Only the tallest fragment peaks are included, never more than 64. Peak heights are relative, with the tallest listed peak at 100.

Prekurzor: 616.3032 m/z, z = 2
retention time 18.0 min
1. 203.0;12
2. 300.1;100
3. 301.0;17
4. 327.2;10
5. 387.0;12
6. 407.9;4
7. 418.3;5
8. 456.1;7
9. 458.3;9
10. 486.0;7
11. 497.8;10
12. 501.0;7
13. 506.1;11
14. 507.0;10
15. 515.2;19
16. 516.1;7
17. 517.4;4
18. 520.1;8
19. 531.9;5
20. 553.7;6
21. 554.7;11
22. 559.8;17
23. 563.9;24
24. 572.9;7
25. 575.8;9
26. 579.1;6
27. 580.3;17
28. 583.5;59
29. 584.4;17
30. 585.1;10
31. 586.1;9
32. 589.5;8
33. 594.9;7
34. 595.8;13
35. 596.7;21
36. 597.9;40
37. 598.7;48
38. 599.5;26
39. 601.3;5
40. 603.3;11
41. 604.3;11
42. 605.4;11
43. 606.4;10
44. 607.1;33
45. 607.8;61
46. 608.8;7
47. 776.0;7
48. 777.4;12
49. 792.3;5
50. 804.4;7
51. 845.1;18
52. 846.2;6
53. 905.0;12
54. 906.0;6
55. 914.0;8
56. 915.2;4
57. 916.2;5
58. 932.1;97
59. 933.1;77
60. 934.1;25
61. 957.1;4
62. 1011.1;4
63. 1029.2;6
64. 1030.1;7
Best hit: KVVEM(+15.99)QNSPPS
Certainty: 99%
Mods: oxidation on M5 | Elemental formula: C51H86N14O19S | Monoisotopic mass: 1230.5914 Da | Bonds covered: 7 of 10 | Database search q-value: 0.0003 | Observed mass: 1230.592 Da
Assigned peaks: 203.0 -> y_2, 300.1 -> y_3, 387.0 -> y_4, 501.0 -> y_5, 776.0 -> y_7, 905.0 -> y_8, 327.2 -> b_3, 456.1 -> b_4, 603.3 -> b_5, 845.1 -> b_7, 932.1 -> b_8, 1029.2 -> b_9, 515.2 -> b_9^2, 585.1 -> b_5-H2O, 607.1 -> parent-H2O^2, 846.2 -> b_7 isotope, 906.0 -> y_8 isotope

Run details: The sample was digested using trypsin. The fragmentation method was CID. Fragment tolerance: 0.5 m/z.